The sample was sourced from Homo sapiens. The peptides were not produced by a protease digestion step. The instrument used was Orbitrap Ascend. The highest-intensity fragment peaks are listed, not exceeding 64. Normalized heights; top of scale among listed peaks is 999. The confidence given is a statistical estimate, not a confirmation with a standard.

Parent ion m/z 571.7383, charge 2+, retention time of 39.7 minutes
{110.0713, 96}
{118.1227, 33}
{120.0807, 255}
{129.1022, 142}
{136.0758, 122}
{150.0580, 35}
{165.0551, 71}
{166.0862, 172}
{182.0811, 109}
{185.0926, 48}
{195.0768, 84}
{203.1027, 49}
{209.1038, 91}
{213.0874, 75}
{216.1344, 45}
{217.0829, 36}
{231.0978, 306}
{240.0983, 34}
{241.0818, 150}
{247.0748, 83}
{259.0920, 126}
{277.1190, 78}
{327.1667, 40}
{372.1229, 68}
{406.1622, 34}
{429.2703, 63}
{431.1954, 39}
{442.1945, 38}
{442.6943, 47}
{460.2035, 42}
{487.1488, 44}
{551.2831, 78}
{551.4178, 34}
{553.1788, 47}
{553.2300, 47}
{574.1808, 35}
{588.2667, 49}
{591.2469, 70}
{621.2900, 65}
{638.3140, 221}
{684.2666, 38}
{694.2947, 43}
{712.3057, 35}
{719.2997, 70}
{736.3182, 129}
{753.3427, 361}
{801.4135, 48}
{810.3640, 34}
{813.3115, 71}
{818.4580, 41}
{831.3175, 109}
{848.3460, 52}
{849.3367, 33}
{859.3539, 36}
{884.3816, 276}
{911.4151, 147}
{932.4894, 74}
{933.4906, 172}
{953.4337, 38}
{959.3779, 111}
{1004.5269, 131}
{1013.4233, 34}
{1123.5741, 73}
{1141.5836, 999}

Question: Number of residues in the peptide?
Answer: Peptide length = 9 residues.

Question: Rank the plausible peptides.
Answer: EEMDSKEQF
Reliability: very high

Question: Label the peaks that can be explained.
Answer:
166.0862 y1+
551.2831 y4+
638.3140 y5+
753.3427 y6+
884.3816 y7+
442.6943 y7++
1013.4233 y8+
259.0920 b2+
849.3367 b7+
277.1190 y2-NH3+
406.1622 y3-NH3+
621.2900 y5-NH3+
736.3182 y6-NH3+
241.0818 b2-H2O+
372.1229 b3-H2O+
487.1488 b4-H2O+
574.1808 b5-H2O+
831.3175 b7-H2O+
959.3779 b8-H2O+
231.0978 a2+
216.1344 SK internal
247.0748 MD internal
460.2035 DSKE internal
120.0807 immonium F

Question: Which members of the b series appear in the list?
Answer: b2 and b7.

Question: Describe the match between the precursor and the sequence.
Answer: The m/z should be 571.7372 in theory, so the error is +2.0 ppm.

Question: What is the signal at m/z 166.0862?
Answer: m/z 166.0862: y1+, the last residue (F), charge 1+.

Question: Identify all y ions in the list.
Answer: y1, y4, y5, y6, y7 and y8.